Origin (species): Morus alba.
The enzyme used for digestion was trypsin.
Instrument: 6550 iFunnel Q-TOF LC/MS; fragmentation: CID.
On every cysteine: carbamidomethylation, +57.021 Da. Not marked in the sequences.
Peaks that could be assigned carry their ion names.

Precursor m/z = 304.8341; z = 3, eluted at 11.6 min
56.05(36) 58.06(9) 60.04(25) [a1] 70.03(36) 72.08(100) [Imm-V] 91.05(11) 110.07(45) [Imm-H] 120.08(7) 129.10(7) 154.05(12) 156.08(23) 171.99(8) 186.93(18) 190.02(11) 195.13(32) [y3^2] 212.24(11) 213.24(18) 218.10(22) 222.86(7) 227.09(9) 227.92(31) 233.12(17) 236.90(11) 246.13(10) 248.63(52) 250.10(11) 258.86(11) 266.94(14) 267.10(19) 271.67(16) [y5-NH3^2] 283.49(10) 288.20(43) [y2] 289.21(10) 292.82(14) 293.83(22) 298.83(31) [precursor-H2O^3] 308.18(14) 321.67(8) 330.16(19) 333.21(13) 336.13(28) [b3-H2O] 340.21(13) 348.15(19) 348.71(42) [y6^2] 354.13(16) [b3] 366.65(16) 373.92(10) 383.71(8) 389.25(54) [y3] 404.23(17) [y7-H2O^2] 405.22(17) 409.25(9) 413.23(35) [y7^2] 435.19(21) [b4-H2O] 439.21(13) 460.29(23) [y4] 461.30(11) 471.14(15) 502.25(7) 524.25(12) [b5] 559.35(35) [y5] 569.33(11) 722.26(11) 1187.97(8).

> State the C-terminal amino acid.
R, arginine.

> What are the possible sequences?
SEHVATLR [confident, 99%]

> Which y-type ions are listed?
y2, y3, y4, y5, y6 and y7.